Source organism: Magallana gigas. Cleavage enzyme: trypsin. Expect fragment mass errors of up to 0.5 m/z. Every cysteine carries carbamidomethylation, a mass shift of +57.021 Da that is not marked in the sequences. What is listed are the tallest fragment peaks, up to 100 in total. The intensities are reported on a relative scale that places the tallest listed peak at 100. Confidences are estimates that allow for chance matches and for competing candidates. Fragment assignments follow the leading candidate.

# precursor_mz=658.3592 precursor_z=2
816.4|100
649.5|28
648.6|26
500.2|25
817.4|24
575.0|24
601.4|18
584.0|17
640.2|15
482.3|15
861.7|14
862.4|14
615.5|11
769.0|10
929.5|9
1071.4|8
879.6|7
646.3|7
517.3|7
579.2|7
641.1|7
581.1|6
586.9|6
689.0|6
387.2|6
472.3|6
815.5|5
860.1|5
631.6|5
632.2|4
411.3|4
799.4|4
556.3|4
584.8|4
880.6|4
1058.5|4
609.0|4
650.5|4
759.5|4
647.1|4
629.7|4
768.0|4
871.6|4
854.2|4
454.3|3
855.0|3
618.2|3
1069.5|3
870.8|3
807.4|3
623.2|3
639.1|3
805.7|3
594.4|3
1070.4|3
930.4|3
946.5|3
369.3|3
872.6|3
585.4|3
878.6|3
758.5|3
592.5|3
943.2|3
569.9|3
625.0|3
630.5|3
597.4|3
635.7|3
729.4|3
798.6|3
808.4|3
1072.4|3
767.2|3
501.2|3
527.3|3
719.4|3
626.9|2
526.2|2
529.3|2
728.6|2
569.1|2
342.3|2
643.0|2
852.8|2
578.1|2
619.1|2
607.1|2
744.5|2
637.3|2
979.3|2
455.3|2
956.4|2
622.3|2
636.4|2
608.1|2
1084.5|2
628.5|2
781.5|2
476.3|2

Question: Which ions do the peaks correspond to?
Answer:
mz,ion
517.3,y5
719.4,y7
816.4,y8
929.5,y9
387.2,b4
500.2,b5
597.4,b6
601.4,y6-NH3
482.3,b5-H2O
781.5,b8-H2O
472.3,a5
649.5,prec-H2O++
501.2,b5 13C
817.4,y8 13C
930.4,y9 13C

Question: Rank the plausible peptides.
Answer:
#1 ASVEIPTTPVSSK, confident

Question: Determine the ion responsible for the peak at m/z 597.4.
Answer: m/z 597.4 is assigned as b6, that is, the first 6 residues (ASVEIP), charge 1+.

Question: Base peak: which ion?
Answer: The peak at m/z 816.4 is y8: the last 8 residues (PTTPVSSK), charge 1+.